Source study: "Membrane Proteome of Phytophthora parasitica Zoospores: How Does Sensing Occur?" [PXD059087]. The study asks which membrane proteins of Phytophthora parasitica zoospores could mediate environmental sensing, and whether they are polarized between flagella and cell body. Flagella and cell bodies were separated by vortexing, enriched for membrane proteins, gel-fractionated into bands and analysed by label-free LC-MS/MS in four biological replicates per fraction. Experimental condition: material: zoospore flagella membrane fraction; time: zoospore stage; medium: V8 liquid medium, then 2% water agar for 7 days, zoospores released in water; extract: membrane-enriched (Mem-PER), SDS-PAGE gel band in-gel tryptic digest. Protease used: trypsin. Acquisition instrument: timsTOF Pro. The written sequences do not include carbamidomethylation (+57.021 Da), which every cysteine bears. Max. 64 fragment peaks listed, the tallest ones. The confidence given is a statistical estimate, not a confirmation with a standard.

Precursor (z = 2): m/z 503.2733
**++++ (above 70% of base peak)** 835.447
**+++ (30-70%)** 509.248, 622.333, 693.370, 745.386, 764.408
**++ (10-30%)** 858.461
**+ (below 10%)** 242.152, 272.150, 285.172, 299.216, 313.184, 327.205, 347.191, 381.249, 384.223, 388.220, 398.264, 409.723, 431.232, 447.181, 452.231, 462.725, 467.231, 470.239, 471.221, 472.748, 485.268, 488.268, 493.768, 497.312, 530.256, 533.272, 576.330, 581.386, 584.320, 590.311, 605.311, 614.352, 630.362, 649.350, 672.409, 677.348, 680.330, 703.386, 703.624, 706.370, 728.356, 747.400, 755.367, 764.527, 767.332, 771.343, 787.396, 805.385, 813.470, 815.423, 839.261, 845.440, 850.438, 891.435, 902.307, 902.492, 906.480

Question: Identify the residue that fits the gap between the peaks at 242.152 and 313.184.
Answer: A difference of 71.032 is observed; it matches alanine (A), residue mass 71.037.

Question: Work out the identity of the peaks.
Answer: 452.231: y4 | 509.248: y5 | 622.333: y6 | 693.370: y7 | 347.191: y7++ | 764.408: y8 | 835.447: y9 | 242.152: b3 | 313.184: b4 | 384.223: b5 | 497.312: b6 | 605.311: y6-NH3 | 327.205: AAAL internal

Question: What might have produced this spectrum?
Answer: AVAAALGYGGR, probability 90%

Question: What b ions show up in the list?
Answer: b3, b4, b5 and b6.